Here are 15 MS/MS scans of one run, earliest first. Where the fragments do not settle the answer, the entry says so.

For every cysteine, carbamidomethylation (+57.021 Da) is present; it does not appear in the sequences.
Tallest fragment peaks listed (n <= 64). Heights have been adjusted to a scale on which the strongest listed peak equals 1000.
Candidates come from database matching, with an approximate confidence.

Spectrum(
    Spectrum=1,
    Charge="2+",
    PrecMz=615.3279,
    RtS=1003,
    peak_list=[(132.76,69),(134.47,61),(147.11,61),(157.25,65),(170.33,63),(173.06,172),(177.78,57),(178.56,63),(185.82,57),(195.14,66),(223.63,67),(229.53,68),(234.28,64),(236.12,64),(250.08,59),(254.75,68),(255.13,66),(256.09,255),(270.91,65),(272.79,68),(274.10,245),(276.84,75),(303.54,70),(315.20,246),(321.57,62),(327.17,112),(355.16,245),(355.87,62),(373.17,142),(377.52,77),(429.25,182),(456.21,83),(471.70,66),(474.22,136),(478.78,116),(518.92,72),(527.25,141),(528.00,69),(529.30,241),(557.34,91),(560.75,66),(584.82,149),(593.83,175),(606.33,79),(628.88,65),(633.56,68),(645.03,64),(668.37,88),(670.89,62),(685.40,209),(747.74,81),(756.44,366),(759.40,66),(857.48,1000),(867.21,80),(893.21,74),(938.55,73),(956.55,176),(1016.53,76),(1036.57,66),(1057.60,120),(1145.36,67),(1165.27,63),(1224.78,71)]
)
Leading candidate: [+43.0058]-ETVTAQNKPAK [90%]
Peak labels: 857.48 [y8], 756.44 [y7], 256.09 [b2-H2O], 315.20 [y3], 355.16 [b3-H2O], 274.10 [b2], 529.30 [y10^2], 685.40 [y6], 429.25 [y8^2], 956.55 [y9], 173.06 [b1], 373.17 [b3], 527.25 [b5-H2O], 474.22 [b4], 1057.60 [y10], 478.78 [y9^2], 557.34 [y5], 668.37 [y6-NH3], 456.21 [b4-H2O], 606.33 [p-H2O^2], 938.55 [y9-H2O], 147.11 [y1]

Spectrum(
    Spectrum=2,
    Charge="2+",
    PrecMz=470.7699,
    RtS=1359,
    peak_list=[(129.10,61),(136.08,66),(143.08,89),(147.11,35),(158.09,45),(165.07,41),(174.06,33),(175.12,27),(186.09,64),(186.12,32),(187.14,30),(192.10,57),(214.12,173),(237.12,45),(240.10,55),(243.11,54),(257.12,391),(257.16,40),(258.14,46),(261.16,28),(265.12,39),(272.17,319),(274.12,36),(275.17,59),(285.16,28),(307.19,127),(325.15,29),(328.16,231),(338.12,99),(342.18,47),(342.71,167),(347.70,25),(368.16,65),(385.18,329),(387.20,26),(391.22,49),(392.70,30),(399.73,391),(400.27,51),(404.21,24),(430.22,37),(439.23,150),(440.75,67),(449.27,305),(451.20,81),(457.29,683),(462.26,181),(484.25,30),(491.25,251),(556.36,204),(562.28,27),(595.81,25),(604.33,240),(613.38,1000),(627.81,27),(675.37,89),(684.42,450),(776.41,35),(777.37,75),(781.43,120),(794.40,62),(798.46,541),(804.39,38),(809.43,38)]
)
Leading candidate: [+43.0058]-VNAGVGKPR [80%]
Peak labels: 613.38 [y6], 457.29 [y4], 798.46 [y8], 684.42 [y7], 257.12 [b2], 399.73 [y8^2], 385.18 [b4], 272.17 [y2], 328.16 [b3], 556.36 [y5], 462.26 [p-NH3^2], 214.12 [GVG internal], 342.71 [y7^2], 307.19 [y6^2], 781.43 [y8-NH3], 143.08 [b1], 368.16 [b4-NH3], 186.09 [NA internal], 240.10 [b2-NH3], 243.11 [NAG internal], 400.27 [y3], 391.22 [y8-NH3^2], 342.18 [NAGV internal], 158.09 [y1-NH3], 186.12 [GK internal], 484.25 [b5], 285.16 [AGVG internal], 175.12 [y1]

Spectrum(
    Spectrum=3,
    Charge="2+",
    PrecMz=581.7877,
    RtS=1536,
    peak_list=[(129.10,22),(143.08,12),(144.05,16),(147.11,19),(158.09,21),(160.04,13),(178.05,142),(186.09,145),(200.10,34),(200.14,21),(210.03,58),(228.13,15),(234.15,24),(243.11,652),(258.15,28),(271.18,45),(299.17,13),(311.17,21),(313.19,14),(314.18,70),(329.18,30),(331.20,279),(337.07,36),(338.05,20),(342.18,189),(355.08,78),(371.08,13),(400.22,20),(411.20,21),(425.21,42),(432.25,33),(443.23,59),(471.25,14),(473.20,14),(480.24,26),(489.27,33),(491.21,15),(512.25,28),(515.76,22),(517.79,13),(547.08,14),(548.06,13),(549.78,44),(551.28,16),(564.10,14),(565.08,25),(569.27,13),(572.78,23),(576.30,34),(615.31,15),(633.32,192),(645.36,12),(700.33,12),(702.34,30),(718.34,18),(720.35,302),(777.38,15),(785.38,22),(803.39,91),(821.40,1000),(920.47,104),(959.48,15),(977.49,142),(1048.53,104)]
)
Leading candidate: [+43.0058]-AAGVTSGSGTPSK [85%]
Peak labels: 821.40 [y9], 243.11 [b3], 720.35 [y8], 331.20 [y3], 633.32 [y7], 342.18 [b4], 186.09 [b2], 977.49 [y11], 1048.53 [y12], 920.47 [y10], 803.39 [y9-H2O], 314.18 [a4], 443.23 [b5], 425.21 [b5-H2O], 576.30 [y6], 432.25 [y4], 489.27 [y5], 329.18 [AGVT internal], 702.34 [y8-H2O], 512.25 [b6-H2O], 258.15 [GVT internal], 480.24 [y11-H2O^2], 234.15 [y2], 572.78 [p-H2O^2], 129.10 [y1-H2O], 515.76 [y12-H2O^2], 411.20 [y9^2], 158.09 [a2], 147.11 [y1], 228.13 [AGV internal], 615.31 [y7-H2O], 959.48 [y11-H2O], 471.25 [y5-H2O], 313.19 [y3-H2O], 569.27 [b7-H2O]

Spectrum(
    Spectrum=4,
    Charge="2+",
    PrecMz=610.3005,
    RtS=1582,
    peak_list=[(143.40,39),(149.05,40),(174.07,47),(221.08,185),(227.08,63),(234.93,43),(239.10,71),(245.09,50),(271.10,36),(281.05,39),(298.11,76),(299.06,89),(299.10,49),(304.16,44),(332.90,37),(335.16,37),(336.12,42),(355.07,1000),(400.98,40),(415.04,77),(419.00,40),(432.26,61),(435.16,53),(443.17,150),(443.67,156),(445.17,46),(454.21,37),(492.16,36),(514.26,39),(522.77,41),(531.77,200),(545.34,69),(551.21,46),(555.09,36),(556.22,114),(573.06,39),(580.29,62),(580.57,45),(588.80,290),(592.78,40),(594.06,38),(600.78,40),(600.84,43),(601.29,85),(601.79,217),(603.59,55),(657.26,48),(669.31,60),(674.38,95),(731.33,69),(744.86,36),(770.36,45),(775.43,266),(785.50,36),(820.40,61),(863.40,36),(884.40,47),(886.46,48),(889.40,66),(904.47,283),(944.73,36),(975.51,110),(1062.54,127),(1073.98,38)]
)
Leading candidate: [+43.0058]-NSAETELKER [90%]
Peak labels: 904.47 [y7], 775.43 [y6], 601.79 [p-NH3^2], 531.77 [y9^2], 1062.54 [y9], 975.51 [y8], 674.38 [y5], 601.29 [p-H2O^2], 298.11 [b3-H2O], 545.34 [y4], 227.08 [b2-H2O], 432.26 [y3], 245.09 [b2], 299.10 [b3-NH3], 886.46 [y7-H2O], 445.17 [b4], 304.16 [y2], 522.77 [y9-H2O^2]

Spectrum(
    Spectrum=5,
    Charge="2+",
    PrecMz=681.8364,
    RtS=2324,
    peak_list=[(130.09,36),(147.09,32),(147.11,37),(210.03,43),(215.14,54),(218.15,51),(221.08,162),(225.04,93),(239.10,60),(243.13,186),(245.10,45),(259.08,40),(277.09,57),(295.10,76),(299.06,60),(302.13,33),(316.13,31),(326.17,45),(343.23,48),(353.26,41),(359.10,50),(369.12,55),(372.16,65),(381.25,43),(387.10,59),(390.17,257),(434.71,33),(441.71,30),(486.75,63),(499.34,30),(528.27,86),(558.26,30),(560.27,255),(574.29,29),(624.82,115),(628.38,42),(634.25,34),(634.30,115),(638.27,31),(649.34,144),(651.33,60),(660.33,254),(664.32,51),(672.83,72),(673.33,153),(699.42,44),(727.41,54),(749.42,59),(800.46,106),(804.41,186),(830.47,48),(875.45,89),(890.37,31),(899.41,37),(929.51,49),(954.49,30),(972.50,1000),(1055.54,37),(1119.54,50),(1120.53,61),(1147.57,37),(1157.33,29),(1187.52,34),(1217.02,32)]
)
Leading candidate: LEM[+15.9949]PAGISEAEAK selected as M+1 [99%]
Peak labels: 972.50 [y10], 390.17 [b3], 560.27 [y11^2], 804.41 [y8], 243.13 [b2], 673.33 [p-NH3^2 isotope], 649.34 [p-CH4SO^2], 634.30 [y6], 875.45 [y9], 528.27 [y11-CH4SO^2], 672.83 [p-NH3^2], 372.16 [b3-H2O], 486.75 [y10^2], 277.09 [EM[+15.9949] internal], 215.14 [a2], 218.15 [y2], 1119.54 [y11], 326.17 [b3-CH4SO], 245.10 [M[+15.9949]P internal], 259.08 [EM[+15.9949]-H2O internal], 147.11 [y1], 1055.54 [y11-CH4SO], 130.09 [y1-NH3], 316.13 [M[+15.9949]PA internal], 558.26 [b5], 954.49 [y10-H2O]

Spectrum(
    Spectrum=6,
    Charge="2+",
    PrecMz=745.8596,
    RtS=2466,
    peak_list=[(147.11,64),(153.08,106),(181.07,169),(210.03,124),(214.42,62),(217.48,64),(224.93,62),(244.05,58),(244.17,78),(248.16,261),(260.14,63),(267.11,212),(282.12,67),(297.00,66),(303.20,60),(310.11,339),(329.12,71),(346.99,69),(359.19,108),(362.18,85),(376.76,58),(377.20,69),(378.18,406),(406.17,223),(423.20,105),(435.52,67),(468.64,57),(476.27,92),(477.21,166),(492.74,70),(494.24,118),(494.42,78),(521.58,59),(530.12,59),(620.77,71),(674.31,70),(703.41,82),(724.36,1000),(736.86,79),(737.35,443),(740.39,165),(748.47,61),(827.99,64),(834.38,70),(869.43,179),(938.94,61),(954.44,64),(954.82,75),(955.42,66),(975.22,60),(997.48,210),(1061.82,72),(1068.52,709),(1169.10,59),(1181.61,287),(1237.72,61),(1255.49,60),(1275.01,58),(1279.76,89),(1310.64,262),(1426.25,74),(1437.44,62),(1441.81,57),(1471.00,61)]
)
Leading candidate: [+43.0058]-HEIAQETYVETK [90%]
Peak labels: 1068.52 [y9], 737.35 [p-NH3^2], 310.11 [b2], 1181.61 [y10], 1310.64 [y11], 248.16 [y2], 997.48 [y8], 869.43 [y7], 181.07 [b1], 740.39 [y6], 494.24 [b4], 359.19 [y3-H2O], 153.08 [a1], 423.20 [b3], 476.27 [y4], 362.18 [y6-NH3^2], 736.86 [p-H2O^2], 834.38 [b7-H2O], 377.20 [y3], 282.12 [a2], 147.11 [y1]

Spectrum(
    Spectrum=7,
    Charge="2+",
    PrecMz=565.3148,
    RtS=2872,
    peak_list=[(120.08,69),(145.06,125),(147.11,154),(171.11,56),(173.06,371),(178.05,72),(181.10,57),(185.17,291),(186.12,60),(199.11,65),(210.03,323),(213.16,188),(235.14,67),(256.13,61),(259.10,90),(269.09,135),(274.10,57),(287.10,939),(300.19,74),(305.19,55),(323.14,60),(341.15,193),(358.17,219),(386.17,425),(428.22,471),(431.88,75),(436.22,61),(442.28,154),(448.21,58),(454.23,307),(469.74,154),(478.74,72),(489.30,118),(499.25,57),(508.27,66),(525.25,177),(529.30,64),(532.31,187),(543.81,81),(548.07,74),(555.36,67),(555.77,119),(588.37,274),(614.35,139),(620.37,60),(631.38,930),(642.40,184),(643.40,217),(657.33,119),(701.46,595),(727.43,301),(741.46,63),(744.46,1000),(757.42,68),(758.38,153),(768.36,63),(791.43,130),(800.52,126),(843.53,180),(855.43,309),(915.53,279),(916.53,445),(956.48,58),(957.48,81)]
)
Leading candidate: DGNVIVDK[+43.0058]VK [85%]; DGNVIVDKVK[+43.0058] [5%]
Peak labels for the leading candidate: 744.46 [y6], 287.10 [b3], 631.38 [y5], 386.17 [b4], 173.06 [b2], 727.43 [y6-NH3], 185.17 [VI-CO internal], 358.17 [a4], 213.16 [VI internal], 532.31 [y4], 843.53 [y7], 147.11 [y1], 614.35 [y5-NH3], 269.09 [b3-H2O], 145.06 [a2], 259.10 [a3], 499.25 [b5]

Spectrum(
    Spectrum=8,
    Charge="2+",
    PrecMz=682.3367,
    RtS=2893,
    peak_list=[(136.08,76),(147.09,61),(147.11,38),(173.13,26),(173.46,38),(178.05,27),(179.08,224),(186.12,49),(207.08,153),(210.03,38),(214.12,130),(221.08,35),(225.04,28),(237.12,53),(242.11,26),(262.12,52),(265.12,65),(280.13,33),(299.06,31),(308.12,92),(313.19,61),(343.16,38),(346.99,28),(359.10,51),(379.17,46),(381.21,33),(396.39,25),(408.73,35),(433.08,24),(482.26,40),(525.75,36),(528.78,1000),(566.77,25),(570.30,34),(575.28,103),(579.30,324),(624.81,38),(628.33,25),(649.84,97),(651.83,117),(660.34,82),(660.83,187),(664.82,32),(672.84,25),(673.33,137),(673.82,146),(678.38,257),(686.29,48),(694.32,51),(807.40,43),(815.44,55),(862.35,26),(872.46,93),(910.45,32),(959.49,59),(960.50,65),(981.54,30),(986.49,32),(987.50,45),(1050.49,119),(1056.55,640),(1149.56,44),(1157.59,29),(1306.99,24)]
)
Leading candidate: [+43.0058]-YTPSGHPVTSFK [85%]
Peak labels: 528.78 [y10^2], 1056.55 [y10], 579.30 [y11^2], 678.38 [y6], 179.08 [a1], 207.08 [b1], 673.82 [p-NH3^2], 673.33 [p-H2O^2], 872.46 [y8], 308.12 [b2], 136.08 [Y immonium], 960.50 [y9 isotope], 959.49 [y9], 815.44 [y7], 686.29 [b6], 379.17 [PSGH internal], 482.26 [y4], 147.11 [y1], 343.16 [TPSG internal], 570.30 [y11-H2O^2], 381.21 [y3], 280.13 [a2], 1157.59 [y11], 242.11 [PSG internal]

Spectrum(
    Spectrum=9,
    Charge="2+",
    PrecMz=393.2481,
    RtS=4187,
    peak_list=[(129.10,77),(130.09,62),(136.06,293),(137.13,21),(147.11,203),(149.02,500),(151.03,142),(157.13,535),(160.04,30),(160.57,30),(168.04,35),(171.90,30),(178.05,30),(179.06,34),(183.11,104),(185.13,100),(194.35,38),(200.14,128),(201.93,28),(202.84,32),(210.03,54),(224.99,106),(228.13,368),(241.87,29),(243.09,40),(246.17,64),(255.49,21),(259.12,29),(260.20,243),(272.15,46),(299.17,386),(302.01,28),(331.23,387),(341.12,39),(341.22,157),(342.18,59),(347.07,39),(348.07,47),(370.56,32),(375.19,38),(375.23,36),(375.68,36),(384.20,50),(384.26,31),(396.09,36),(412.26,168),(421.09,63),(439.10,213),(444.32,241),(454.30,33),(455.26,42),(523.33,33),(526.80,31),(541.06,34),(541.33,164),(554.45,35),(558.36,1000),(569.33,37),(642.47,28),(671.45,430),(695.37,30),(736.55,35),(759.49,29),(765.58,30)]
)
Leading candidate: [+43.0058]-AINIALK [85%]
Peak labels: 558.36 [y5], 157.13 [IA-CO internal], 671.45 [y6], 331.23 [y3], 299.17 [NIA internal], 228.13 [b2], 260.20 [y2], 444.32 [y4], 147.11 [y1], 412.26 [INIA internal], 541.33 [y5-NH3], 341.22 [INI internal], 200.14 [a2], 185.13 [IA internal], 129.10 [y1-H2O], 130.09 [y1-NH3], 342.18 [b3], 455.26 [b4]

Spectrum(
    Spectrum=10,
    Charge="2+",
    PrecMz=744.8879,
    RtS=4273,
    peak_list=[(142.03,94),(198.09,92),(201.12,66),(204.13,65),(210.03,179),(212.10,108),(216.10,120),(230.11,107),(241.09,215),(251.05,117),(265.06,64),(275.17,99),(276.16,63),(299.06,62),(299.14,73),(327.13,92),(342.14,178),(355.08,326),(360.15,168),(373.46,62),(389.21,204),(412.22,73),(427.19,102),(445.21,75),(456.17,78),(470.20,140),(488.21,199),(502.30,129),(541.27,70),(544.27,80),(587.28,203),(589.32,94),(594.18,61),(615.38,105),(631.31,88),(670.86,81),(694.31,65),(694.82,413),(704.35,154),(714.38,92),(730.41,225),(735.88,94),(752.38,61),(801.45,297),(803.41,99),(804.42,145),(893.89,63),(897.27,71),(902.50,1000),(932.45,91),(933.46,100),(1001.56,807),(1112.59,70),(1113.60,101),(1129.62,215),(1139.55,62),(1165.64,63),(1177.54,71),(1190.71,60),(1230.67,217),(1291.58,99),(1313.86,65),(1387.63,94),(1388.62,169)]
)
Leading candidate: [+43.0058]-SQTQVTADIINAGK [90%]
Peak labels: 902.50 [y9], 1001.56 [y10], 801.45 [y8], 730.41 [y7], 1230.67 [y12], 1129.62 [y11], 241.09 [b2-H2O], 389.21 [y4], 587.28 [b5], 488.21 [b4], 342.14 [b3-H2O], 360.15 [b3], 470.20 [b4-H2O], 502.30 [y5], 212.10 [QT-H2O internal], 230.11 [QT internal], 615.38 [y6], 275.17 [y3], 735.88 [p-H2O^2], 670.86 [y13-H2O^2], 1112.59 [y11-NH3], 201.12 [VT internal], 204.13 [y2]

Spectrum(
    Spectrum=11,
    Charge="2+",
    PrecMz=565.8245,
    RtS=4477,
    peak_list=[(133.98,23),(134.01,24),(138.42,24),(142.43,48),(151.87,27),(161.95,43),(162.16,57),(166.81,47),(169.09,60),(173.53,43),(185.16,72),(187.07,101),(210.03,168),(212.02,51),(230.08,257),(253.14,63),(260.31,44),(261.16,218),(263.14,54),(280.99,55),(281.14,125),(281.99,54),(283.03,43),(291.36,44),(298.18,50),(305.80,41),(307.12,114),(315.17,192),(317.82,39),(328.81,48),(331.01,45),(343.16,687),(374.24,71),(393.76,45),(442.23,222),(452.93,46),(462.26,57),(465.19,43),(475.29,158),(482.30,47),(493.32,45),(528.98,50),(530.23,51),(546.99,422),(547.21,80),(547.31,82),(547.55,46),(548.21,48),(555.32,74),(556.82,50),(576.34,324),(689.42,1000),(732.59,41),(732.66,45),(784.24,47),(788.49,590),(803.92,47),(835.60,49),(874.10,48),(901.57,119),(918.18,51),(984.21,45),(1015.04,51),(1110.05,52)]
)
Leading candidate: [+43.0058]-GELVITTINK [90%]
Peak labels: 689.42 [y6], 343.16 [b3], 788.49 [y7], 576.34 [y5], 230.08 [b2], 442.23 [b4], 261.16 [y2], 315.17 [a3], 475.29 [y4], 901.57 [y8], 555.32 [b5], 374.24 [y3], 556.82 [p-H2O^2]

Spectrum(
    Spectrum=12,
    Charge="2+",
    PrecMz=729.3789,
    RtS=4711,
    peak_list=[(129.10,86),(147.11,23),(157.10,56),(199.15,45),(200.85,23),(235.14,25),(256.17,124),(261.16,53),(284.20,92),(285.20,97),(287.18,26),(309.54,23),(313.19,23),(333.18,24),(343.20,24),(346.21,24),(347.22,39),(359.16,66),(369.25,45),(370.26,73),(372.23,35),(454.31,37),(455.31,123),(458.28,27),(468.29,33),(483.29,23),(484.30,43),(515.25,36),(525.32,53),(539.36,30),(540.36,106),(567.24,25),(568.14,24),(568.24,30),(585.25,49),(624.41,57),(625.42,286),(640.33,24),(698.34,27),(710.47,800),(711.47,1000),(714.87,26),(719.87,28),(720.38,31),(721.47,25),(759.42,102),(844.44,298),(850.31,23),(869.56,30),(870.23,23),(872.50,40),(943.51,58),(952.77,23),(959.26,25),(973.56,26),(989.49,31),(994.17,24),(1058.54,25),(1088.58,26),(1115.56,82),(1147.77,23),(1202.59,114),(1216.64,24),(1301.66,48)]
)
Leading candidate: [+43.0058]-IVSGDVPETLEQK [90%]
Peak labels: 844.44 [y7], 256.17 [b2], 1202.59 [y11], 129.10 [a1], 1115.56 [y10], 359.16 [VSGD internal], 943.51 [y8], 157.10 [b1], 1301.66 [y12], 515.25 [b5], 720.38 [p-H2O^2], 1058.54 [y9], 343.20 [b3], 147.11 [y1]

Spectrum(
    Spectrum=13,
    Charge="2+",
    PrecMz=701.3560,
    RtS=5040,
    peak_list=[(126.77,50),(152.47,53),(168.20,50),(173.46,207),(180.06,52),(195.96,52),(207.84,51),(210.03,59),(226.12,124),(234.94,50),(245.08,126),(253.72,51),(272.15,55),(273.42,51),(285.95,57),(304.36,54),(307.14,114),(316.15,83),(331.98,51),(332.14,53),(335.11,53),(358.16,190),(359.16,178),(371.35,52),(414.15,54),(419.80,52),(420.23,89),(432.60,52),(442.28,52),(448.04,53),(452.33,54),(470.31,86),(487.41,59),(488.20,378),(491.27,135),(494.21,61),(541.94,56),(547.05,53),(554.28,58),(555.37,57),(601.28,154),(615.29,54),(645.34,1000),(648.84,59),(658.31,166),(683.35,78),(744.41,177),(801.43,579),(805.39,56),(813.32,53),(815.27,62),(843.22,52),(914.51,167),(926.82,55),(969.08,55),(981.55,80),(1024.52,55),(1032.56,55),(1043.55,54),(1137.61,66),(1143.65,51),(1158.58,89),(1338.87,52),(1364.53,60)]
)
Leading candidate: [+43.0058]-SIDELGVPQICK [90%]
Peak labels: 645.34 [y5], 801.43 [y7], 488.20 [b4], 358.16 [IDE internal], 359.16 [b3], 744.41 [y6], 914.51 [y8], 658.31 [b6], 601.28 [b5], 245.08 [DE internal], 226.12 [b2-H2O], 307.14 [y2], 1158.58 [y10], 420.23 [y3], 1043.55 [y9]

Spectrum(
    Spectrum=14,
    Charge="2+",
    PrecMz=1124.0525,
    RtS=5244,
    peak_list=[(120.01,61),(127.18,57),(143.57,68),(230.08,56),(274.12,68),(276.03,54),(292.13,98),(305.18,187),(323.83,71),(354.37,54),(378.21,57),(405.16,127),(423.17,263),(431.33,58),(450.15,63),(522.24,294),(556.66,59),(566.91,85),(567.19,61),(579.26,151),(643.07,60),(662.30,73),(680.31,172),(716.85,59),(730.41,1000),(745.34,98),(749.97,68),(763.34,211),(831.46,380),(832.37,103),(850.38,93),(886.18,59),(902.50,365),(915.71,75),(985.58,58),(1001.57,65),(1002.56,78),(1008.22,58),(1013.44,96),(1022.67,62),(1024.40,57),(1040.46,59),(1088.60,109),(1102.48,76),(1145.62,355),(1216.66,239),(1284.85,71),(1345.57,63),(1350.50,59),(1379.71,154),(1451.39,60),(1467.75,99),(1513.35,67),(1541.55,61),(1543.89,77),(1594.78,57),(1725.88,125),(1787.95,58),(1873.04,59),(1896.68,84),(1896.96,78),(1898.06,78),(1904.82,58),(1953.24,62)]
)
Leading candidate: [+43.0058]-FTMVGTTSYAGSVATPGTAVGTK [85%]
Peak labels: 730.41 [y8], 831.46 [y9], 902.50 [y10], 1145.62 [y13], 522.24 [b4], 423.17 [b3], 1216.66 [y14], 763.34 [b7-H2O], 305.18 [y3], 680.31 [b6], 1379.71 [y15], 579.26 [b5], 405.16 [b3-H2O], 1725.88 [y19], 1088.60 [y12], 292.13 [b2], 1013.44 [b9-H2O], 850.38 [b8-H2O], 1102.48 [b10], 662.30 [b6-H2O], 274.12 [b2-H2O], 1001.57 [y11]

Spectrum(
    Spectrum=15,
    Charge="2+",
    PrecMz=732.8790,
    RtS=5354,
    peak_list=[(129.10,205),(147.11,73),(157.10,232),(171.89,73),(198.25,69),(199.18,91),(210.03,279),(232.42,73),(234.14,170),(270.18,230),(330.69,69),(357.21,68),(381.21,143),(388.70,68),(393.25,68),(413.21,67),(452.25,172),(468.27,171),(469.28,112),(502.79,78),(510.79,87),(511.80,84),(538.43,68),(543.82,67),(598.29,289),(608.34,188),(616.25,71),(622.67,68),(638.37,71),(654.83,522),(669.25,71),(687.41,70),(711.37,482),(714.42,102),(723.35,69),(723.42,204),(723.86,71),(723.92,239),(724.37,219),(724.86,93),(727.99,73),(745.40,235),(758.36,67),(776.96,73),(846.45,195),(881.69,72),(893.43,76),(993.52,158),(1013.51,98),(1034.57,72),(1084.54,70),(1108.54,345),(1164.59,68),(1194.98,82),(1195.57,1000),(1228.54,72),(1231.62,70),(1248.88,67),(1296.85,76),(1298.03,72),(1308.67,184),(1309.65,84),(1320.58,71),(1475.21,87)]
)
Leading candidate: [+43.0058]-IISDFTHGVAFSK [75%]
Peak labels: 1195.57 [y11], 654.83 [y12^2], 1108.54 [y10], 598.29 [y11^2], 745.40 [y7], 157.10 [b1], 270.18 [b2], 724.37 [p-NH3^2], 129.10 [a1], 846.45 [y8], 608.34 [y6], 1308.67 [y12], 452.25 [y4], 234.14 [y2], 993.52 [y9], 381.21 [y3], 1013.51 [b9], 147.11 [y1], 1231.62 [b11], 1084.54 [b10], 357.21 [b3]

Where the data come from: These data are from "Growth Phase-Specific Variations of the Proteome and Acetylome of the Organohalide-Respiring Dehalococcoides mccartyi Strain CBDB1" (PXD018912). The analysed material came from Dehalococcoides mccartyi CBDB1. Sample details: strain: CBDB1; material: cells; medium: carbonate-buffered synthetic medium with acetate, hydrogen and 1,2,3-trichlorobenzene. Cleaved with trypsin.